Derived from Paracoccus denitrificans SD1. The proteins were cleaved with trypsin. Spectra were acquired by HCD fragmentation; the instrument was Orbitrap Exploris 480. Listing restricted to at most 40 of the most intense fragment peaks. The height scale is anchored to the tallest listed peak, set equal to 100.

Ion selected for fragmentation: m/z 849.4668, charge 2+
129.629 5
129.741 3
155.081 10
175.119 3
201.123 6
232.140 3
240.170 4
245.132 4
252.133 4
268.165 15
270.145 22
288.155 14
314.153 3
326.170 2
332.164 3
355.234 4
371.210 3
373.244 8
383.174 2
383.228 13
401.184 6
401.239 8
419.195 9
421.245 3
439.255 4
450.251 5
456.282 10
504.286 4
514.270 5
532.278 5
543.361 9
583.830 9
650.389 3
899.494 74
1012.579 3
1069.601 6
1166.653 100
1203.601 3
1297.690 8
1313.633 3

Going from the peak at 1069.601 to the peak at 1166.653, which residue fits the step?
The residue mass of proline (P) is 97.053, which matches the gap of 97.052.

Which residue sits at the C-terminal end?
Residue: arginine (R).

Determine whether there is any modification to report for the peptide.
None to report.

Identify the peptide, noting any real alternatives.
LSSLMPGIPSGDIAALR [0.99]

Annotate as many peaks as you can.
175.119 y1, 543.361 y5, 899.494 y9, 450.251 y9^2, 1012.579 y10, 1069.601 y11, 1166.653 y12, 583.830 y12^2, 1297.690 y13, 201.123 b2, 288.155 b3, 401.239 b4, 532.278 b5, 270.145 b3-H2O, 383.228 b4-H2O, 514.270 b5-H2O, 373.244 a4, 504.286 a5, 155.081 int. PG, 245.132 int. LM, 268.165 int. PGI, 314.153 int. SLM-H2O, 332.164 int. SLM, 419.195 int. SSLM

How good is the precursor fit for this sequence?
Error in ppm: +0.5 (calculated m/z 849.4664).

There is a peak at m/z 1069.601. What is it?
m/z 1069.601 represents y11, namely the last 11 residues (GIPSGDIAALR), charge 1+.

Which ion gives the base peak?
Ion: y12. m/z: 1166.653. Corresponds to the last 12 residues (PGIPSGDIAALR), charge 1+.